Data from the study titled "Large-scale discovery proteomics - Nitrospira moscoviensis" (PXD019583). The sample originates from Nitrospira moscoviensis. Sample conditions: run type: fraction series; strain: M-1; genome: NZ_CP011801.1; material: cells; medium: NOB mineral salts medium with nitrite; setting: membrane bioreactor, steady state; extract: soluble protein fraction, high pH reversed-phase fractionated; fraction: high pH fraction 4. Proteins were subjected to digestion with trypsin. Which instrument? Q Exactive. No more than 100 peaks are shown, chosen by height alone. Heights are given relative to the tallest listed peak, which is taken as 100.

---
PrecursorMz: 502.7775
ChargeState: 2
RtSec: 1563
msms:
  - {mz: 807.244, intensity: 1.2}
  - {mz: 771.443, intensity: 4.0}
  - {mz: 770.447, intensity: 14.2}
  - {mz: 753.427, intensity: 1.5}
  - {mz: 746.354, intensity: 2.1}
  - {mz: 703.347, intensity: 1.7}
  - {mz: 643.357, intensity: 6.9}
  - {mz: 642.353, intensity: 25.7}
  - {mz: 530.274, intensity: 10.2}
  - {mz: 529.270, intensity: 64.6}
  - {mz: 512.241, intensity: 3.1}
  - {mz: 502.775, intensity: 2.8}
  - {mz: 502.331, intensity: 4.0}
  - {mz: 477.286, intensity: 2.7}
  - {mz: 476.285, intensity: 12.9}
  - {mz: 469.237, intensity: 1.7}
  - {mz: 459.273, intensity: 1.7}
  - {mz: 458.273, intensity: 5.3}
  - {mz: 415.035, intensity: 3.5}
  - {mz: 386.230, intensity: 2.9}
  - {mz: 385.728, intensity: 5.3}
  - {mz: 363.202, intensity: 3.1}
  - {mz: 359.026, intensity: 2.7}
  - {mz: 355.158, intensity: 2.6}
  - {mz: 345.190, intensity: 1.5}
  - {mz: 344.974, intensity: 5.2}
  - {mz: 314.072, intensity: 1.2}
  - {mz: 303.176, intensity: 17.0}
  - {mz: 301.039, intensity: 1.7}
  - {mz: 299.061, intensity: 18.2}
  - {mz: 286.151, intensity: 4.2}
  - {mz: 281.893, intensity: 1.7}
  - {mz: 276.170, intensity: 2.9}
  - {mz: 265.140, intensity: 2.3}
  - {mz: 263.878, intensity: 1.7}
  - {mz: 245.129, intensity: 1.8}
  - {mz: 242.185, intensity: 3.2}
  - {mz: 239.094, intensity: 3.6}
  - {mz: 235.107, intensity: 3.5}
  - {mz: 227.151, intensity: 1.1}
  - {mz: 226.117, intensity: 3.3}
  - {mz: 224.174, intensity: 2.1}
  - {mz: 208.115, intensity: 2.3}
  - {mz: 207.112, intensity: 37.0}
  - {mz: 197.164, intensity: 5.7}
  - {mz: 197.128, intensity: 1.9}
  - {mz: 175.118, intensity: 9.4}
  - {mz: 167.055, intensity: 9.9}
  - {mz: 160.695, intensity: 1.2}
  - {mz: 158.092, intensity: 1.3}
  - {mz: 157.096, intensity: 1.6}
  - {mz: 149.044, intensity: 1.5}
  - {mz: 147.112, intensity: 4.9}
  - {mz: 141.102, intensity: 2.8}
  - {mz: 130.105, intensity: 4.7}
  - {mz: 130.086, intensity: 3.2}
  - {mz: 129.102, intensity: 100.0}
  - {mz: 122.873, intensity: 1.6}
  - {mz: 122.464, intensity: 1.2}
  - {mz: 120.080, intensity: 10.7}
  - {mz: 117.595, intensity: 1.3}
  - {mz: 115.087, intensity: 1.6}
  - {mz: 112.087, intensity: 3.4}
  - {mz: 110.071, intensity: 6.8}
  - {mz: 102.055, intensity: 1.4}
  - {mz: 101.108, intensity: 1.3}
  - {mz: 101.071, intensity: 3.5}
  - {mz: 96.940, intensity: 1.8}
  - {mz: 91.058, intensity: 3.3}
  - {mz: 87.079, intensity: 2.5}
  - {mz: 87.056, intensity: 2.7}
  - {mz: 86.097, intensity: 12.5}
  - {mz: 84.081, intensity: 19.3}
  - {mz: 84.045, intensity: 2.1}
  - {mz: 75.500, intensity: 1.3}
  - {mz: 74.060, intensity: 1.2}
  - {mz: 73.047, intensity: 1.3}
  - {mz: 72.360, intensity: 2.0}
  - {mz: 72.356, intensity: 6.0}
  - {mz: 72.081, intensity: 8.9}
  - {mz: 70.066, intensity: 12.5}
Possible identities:
1. SFKLPEQR - 99%
Elemental formula: C45H73N13O13
Calculated mass: 1003.5451 Da
Precursor mass error: -4.6 ppm
Matched intensity: 57%
Bond coverage: 5 of 7
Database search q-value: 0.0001
From protein: Putative periplasmic serine endoprotease DegP-like (htrA, A0A0K2GGK4)
Labelled peaks: y4+ = 529.270; a2+ = 207.112; y5+ = 642.353; immonium K-NH3 = 84.081; y2+ = 303.176; y6+ = 770.447; b4+ = 476.285; immonium P = 70.066; immonium L/I = 86.097; immonium F = 120.080; y4+ isotope = 530.274; y1+ = 175.118; y5+ isotope = 643.357; y6++ = 385.728; b4-H2O+ = 458.273; y2-NH3+ = 286.151; y6+ isotope = 771.443; b2+ = 235.107; immonium Q = 101.071; immonium R-NH3 = 112.087; internal KL = 242.185; y4-NH3+ = 512.241; b3+ = 363.202; internal FK = 276.170; y6++ isotope = 386.230; prec++ = 502.775; b4+ isotope = 477.286; internal PEQ = 355.158; a2+ isotope = 208.115; y4++ = 265.140; immonium E-H2O = 84.045; b4-H2O+ isotope = 459.273; b3-H2O+ = 345.190; y6-NH3+ = 753.427; immonium E = 102.055; y1-NH3+ = 158.092; immonium K = 101.108